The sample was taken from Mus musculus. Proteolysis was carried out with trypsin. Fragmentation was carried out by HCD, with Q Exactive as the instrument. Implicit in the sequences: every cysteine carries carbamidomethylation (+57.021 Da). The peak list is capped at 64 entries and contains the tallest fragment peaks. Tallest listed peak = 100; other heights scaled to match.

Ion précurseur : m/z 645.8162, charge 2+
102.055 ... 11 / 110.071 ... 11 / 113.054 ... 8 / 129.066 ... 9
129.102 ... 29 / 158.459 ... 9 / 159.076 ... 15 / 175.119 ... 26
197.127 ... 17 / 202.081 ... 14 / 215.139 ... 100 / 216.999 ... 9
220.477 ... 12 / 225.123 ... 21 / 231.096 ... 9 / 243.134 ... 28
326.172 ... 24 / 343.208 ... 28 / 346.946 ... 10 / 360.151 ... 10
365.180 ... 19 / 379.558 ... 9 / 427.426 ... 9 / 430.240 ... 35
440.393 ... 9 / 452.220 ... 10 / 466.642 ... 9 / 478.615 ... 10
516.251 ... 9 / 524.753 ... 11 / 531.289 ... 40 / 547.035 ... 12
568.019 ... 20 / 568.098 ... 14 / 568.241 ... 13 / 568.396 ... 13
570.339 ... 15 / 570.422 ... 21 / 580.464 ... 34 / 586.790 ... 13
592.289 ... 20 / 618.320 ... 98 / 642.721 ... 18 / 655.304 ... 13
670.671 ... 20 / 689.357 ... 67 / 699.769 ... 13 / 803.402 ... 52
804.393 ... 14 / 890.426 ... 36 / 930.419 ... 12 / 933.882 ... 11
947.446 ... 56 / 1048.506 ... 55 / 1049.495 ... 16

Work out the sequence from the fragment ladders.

The 2+ precursor at m/z 645.8162 corresponds to a neutral mass of 1289.618 Da.

y series, read from the C-terminus, starting from water plus a proton (19.018):
y1 175.119: +156.101 = R
y3 343.208: +168.089 = possibly A + P
y4 430.240: +87.032 = S
y5 531.289: +101.049 = T
y6 618.320: +87.031 = S
y7 689.357: +71.037 = A
y8 803.402: +114.045 = N
y9 890.426: +87.024 = S
y10 947.446: +57.020 = G
y11 1048.506: +101.060 = T
Going from the last y ion to the whole peptide (MH+): 242.12 = possibly E + L/I, or K + N, or N + Q

These singly charged ions give only part of the sequence: [gap 242.12]TGSNASTS[gap 168.089]R.

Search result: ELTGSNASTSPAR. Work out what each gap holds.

EL accounts for the 242.12 gap (calc. 242.127).
PA accounts for the 168.089 gap (calc. 168.090).
The whole peptide comes to 1289.621 Da, against 1289.618 measured.

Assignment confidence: 99%
Peaks accounted for: a1 (102.055); internal-TG (159.076); y1 (175.119); internal-SN (202.081); a2 (215.139); b2-H2O (225.123); b2 (243.134); b3-H2O (326.172); y3 (343.208); internal-TGSN (360.151); y4 (430.240); y11++ (524.753); y5 (531.289); y6 (618.320); b7-H2O (655.304); y7 (689.357); y8 (803.402); y9 (890.426); b10-H2O (930.419); y10 (947.446); y11 (1048.506)